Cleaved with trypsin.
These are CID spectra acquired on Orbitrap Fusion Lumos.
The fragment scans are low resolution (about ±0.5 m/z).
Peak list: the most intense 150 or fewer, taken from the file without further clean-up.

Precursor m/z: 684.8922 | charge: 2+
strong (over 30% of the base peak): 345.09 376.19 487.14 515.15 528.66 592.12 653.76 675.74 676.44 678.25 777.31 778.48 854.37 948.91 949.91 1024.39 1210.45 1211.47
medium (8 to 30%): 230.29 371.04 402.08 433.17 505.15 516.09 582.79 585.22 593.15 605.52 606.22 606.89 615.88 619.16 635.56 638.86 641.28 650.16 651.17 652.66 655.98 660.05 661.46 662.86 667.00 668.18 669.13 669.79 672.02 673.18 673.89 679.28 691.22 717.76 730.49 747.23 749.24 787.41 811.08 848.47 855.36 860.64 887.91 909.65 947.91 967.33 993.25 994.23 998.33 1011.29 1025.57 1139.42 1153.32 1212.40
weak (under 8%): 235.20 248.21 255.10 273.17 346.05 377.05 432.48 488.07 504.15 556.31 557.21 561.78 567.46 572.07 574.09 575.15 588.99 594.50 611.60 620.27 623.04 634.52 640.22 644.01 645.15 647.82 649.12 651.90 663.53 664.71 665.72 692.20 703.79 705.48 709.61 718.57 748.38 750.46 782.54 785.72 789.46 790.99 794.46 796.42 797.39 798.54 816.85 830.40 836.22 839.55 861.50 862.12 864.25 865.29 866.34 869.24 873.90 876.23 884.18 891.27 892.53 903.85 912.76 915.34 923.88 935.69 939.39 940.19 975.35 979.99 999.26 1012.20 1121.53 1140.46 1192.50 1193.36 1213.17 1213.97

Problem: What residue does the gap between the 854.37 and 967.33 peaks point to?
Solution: Gap 112.96: leucine or isoleucine (L/I), residue mass 113.08.

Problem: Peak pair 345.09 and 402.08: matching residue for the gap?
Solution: Spacing 56.99 -> glycine (G), residue mass 57.02.

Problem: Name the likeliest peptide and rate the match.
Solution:
* (tmt)-DGIYVSEK(tmt) - almost certain

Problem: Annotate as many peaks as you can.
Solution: 345.09: b1+ | 376.19: y1+ | 377.05: y1+ M+1 | 402.08: b2+ | 487.14: a3+ | 505.15: y2+ | 515.15: b3+ | 516.09: b3+ M+1 | 592.12: y3+ | 593.15: y3+ M+1 | 675.74: precursor-H2O++ | 678.25: b4+ | 679.28: b4+ M+1 | 691.22: y4+ | 692.20: y4+ M+1 | 777.31: b5+ | 854.37: y5+ | 855.36: y5+ M+1 | 864.25: b6+ | 865.29: b6+ M+1 | 967.33: y6+ | 975.35: b7-H2O+ | 993.25: b7+ | 994.23: b7+ M+1 | 1024.39: y7+ | 1025.57: y7+ M+1

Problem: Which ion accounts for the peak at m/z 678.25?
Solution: The peak at m/z 678.25 is b4+: the first 4 residues (DGIY), charge 1+.

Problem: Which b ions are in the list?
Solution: b1, b2, b3, b4, b5, b6 and b7.